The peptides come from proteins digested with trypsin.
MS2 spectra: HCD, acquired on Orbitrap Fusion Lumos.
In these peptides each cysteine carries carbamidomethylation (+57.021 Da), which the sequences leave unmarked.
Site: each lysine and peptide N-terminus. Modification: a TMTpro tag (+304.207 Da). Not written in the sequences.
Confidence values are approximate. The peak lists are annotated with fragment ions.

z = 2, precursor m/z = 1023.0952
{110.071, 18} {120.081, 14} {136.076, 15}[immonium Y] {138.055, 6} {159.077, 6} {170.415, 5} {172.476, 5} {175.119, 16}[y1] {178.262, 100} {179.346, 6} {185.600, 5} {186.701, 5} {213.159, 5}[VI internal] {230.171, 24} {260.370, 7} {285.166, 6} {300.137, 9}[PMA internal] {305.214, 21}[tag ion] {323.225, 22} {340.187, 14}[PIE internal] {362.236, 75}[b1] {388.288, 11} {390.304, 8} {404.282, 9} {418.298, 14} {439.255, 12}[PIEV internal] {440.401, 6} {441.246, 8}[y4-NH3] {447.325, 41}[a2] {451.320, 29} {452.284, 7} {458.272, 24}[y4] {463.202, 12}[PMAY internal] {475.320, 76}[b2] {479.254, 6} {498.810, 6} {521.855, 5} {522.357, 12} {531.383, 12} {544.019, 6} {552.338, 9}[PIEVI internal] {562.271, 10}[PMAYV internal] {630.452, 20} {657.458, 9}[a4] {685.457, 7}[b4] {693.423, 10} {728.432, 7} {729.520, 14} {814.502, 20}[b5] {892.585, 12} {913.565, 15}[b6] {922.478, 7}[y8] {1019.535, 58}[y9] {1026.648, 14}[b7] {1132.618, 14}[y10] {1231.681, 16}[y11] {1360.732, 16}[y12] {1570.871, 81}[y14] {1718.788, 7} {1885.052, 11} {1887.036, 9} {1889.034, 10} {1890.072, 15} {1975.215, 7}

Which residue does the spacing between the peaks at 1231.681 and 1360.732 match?
The observed gap, 129.051, agrees with the residue mass of glutamate (E), 129.043.

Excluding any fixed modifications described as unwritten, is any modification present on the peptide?
No modification to report.

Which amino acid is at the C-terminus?
R = arginine.

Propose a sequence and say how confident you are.
GIPIEVIPMAYVPVSR
Posterior probability: 99%